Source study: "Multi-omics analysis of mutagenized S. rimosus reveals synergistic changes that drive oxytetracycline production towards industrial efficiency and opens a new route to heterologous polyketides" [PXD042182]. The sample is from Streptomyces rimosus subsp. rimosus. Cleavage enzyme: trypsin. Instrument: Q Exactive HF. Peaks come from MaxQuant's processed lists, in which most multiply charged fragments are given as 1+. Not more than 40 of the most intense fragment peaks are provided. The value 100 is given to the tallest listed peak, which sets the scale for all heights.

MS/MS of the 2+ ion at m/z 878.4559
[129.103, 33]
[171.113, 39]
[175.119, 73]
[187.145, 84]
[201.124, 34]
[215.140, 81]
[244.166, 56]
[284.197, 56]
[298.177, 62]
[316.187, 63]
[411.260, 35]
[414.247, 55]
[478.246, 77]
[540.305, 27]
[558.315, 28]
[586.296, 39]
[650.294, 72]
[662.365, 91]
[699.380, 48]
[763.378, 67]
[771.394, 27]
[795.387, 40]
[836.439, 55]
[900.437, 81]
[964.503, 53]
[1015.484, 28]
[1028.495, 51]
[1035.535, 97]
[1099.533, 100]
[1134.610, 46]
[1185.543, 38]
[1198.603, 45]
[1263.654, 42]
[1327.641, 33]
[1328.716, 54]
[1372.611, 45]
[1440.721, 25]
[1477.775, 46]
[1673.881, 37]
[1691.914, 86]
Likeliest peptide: TLTLEVAQHLGDGM(+15.99)VR
Confidence in the match: secure
Mods: oxidation on M14; Formula: C74H126N22O25S; Monoisotopic mass: 1754.8985 Da; Share of listed intensity explained: 72%; Backbone bonds with an ion: 11 of 15; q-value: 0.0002; Neutral mass: 1754.897 Da
Peak assignments:
[129.103, 33] (unknown)
[171.113, 39] (int VA)
[175.119, 73] (y1)
[187.145, 84] (a2)
[201.124, 34] (unknown)
[215.140, 81] (b2)
[244.166, 56] (unknown)
[284.197, 56] (unknown)
[298.177, 62] (b3-18)
[316.187, 63] (b3)
[411.260, 35] (b4-18)
[414.247, 55] (y4-64)
[478.246, 77] (y4)
[540.305, 27] (b5-18)
[558.315, 28] (b5)
[586.296, 39] (y6-64)
[650.294, 72] (y6)
[662.365, 91] (unknown)
[699.380, 48] (y7-64)
[763.378, 67] (y7)
[771.394, 27] (y14^2)
[795.387, 40] (unknown)
[836.439, 55] (y8-64)
[900.437, 81] (y8)
[964.503, 53] (y9-64)
[1015.484, 28] (unknown)
[1028.495, 51] (y9)
[1035.535, 97] (y10-64)
[1099.533, 100] (y10)
[1134.610, 46] (y11-64)
[1185.543, 38] (unknown)
[1198.603, 45] (y11)
[1263.654, 42] (y12-64)
[1327.641, 33] (y12)
[1328.716, 54] (unknown)
[1372.611, 45] (unknown)
[1440.721, 25] (y13)
[1477.775, 46] (y14-64)
[1673.881, 37] (unknown)
[1691.914, 86] (unknown)